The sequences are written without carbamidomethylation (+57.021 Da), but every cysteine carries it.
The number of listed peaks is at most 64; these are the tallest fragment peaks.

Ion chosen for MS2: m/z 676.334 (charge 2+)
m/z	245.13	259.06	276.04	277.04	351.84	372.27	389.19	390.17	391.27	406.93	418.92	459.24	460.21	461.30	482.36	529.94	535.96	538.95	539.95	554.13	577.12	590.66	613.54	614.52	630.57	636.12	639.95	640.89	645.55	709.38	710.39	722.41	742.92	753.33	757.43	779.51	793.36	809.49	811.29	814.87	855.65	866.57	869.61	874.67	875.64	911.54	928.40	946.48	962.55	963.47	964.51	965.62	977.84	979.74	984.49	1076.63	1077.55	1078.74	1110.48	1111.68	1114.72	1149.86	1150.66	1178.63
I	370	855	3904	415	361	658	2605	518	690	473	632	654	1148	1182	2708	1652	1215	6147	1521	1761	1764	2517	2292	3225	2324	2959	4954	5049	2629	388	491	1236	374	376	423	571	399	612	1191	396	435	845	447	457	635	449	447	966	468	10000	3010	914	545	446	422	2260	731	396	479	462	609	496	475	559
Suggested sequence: FQLPGSSGTSQSR, probability 99%
Modifications: none; Molecular formula: C56H90N18O21; Calculated monoisotopic mass: 1350.6528 Da; Matched intensity: 48%; Cleavages seen: 7 of 12; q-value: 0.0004; Measured neutral mass: 1350.653 Da
Peak identities: y10 = 963.47 | y11(2+) = 538.95 | b2 = 276.04 | y10 M+1 = 964.51 | y10(2+) = 482.36 | b3 = 389.19 | b6 = 630.57 | y11 = 1076.63 | y11-H2O(2+) = 529.94 | y7 = 722.41 | y4-NH3 = 460.21 | y10-NH3 = 946.48 | b2-NH3 = 259.06 | y9 = 866.57 | y11 M+1 = 1077.55 | y4-H2O = 459.24 | b9 = 875.64 | y8 = 809.49 | b10 = 962.55 | b8-NH3 = 757.43 | y2-NH3 = 245.13

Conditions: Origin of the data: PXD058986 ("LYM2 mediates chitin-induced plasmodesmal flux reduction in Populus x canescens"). The sample was prepared from Populus tremula x Populus alba. Experimental condition: strain: INRA 717-1B4; material: leaf; extract: chitin bead affinity pull-down, SDS-PAGE gel slice in-gel tryptic digest. Enzyme: trypsin. Data acquired on LTQ Orbitrap Velos. Low-resolution MS/MS; allow 0.5 m/z on fragment masses.